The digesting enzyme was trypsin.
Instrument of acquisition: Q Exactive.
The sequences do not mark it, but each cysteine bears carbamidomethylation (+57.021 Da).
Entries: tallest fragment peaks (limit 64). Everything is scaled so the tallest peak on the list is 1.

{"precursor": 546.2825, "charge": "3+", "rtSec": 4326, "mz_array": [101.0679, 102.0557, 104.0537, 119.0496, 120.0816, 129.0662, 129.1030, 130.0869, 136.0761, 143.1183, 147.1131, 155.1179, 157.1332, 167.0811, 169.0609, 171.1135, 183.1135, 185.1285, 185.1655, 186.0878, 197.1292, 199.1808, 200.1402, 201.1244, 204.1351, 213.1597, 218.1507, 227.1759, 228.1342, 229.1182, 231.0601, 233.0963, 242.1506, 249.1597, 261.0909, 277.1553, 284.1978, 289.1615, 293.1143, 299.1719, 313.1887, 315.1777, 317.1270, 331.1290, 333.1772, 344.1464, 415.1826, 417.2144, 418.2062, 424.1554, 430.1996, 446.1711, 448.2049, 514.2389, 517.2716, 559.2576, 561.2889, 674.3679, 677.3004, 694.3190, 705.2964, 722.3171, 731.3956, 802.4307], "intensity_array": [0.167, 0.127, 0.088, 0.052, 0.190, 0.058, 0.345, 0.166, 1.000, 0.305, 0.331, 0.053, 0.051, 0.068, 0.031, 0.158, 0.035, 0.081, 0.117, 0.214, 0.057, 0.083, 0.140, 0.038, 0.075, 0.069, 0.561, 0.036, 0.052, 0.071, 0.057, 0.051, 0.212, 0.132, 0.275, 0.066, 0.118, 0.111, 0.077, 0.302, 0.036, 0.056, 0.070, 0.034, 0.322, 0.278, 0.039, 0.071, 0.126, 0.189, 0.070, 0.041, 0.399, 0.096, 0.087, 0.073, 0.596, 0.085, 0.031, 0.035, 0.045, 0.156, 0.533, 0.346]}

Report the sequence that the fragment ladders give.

The precursor sits at m/z 546.2825 with charge 3+, so the neutral mass is 1635.826 Da.

In the y series, reading runs from the C-terminus and begins at water plus a proton (19.018):
y1 147.1131: +128.0953 = K
y2 218.1507: +71.0376 = A
y3 333.1772: +115.0265 = D
y4 448.2049: +115.0277 = D
y5 561.2889: +113.0840 = L/I
y6 674.3679: +113.0790 = L/I
y7 731.3956: +57.0277 = G
y8 802.4307: +71.0351 = A
Whole peptide (MH+) minus the last y ion: 834.40 = a gap, not read here

b series, N-terminal residue first, counted from a proton (1.007):
b2 171.1135: +170.1062 = a mass that would fit A + V, or G + L/I
b3 299.1719: +128.0584 = Q
b5 559.2576: +260.0857 = a mass that would fit E + M
b6 722.3171: +163.0595 = Y

The complement of y 802.4307 lies 113.09 from b 722.3171: L/I

Reading, N- to C-terminus: <gap 170.1062>Q<gap 260.0857>YLAGLLDDAK (unresolved stretches are given as masses). Leu and Ile weigh the same, so both are written L.

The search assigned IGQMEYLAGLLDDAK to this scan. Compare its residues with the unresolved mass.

IG weighs 170.106, for the gap of 170.1062.
ME weighs 260.083, for the gap of 260.0857.
The whole peptide comes to 1635.818 Da, against 1635.826 measured.

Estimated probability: 99%
Peak assignments: 136.08 [Y immonium]; 561.29 [y5]; 218.15 [y2]; 731.40 [y7]; 448.20 [y4]; 802.43 [y8]; 129.10 [y1-H2O]; 147.11 [y1]; 333.18 [y3]; 143.12 [a2]; 299.17 [b3]; 344.15 [int. LDD]; 261.09 [int. ME]; 186.09 [int. GQ]; 242.15 [int. LAG]; 424.16 [int. MEY]; 130.09 [y1-NH3]; 171.11 [b2]; 722.32 [b6]; 200.14 [y2-H2O]; 249.16 [int. YL-CO]; 102.06 [E immonium]; 284.20 [int. GLL]; 104.05 [M immonium]; 674.37 [y6]; 199.18 [int. LL-CO]; 185.13 [int. LA]; 293.11 [int. EY]; 559.26 [b5]; 229.12 [int. LD]; 317.13 [int. GQM]; 277.16 [int. YL]; 129.07 [int. AG]; 231.06 [int. DD]; 233.10 [int. ME-CO]; 157.13 [int. LA-CO]; 705.30 [b6-NH3]; 446.17 [int. GQME]; 415.18 [int. LDDA]; 201.12 [y2-NH3]; 227.18 [int. LL]